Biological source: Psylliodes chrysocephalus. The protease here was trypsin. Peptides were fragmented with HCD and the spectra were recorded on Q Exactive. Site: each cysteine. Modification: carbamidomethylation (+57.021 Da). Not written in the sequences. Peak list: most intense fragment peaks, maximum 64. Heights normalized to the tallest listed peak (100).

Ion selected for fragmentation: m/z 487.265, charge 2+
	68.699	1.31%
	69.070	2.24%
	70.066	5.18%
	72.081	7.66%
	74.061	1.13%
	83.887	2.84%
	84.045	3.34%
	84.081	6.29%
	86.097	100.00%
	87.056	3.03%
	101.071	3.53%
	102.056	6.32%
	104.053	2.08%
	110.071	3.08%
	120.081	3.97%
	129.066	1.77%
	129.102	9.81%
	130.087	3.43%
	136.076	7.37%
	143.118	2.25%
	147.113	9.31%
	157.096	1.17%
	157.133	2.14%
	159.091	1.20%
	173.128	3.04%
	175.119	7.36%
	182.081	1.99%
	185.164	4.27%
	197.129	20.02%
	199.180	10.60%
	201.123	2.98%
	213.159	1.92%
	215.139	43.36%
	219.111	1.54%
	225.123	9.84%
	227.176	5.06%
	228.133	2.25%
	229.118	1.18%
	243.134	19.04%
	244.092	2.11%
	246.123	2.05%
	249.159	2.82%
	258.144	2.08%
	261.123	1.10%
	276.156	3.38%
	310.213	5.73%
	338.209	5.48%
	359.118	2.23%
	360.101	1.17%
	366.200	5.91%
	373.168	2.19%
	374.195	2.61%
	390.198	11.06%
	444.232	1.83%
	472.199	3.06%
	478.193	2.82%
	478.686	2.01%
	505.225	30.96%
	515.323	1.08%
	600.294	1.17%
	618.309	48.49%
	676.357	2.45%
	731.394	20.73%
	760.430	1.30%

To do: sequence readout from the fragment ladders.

Precursor m/z 487.265 at 2+ works out to 972.515 Da neutral mass.

y ions read from the C-terminal end; the starting point is water plus a proton (19.018):
y1 147.113: +128.095 = K
y2 276.156: +129.043 = E
y3 390.198: +114.042 = N
y4 505.225: +115.027 = D
y5 618.309: +113.084 = L/I
y6 731.394: +113.085 = L/I
Subtract the last y ion from the whole peptide (MH+): 242.13 = a gap that may be E + L/I, or K + N (this step gives no order)

Putting the steps together: <242.13>LLDNEK. This is not a full sequence. L is written for L/I.

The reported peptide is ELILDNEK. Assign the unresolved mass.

242.13 = EL (calculated 242.127)
The peptide's calculated mass is 972.513 Da.

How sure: confident, 99%
Peak assignments:
ion	m/z
imm(L/I)	86.097
y5+	618.309
a2+	215.139
y4+	505.225
y6+	731.394
b2+	243.134
y3+	390.198
int LI-CO	199.180
b2-H2O+	225.123
y1-H2O+	129.102
y1+	147.113
a1+	102.056
imm(K-NH3)	84.081
y6++	366.200
b3-H2O+	338.209
int LI	227.176
y1-NH3+	130.087
y2+	276.156
imm(E-H2O)	84.045
imm(N)	87.056
int LD-CO	201.123
int DNE	359.118
y3-NH3+	373.168
int NE	244.092
y2-H2O+	258.144
int LD	229.118
y5-H2O+	600.294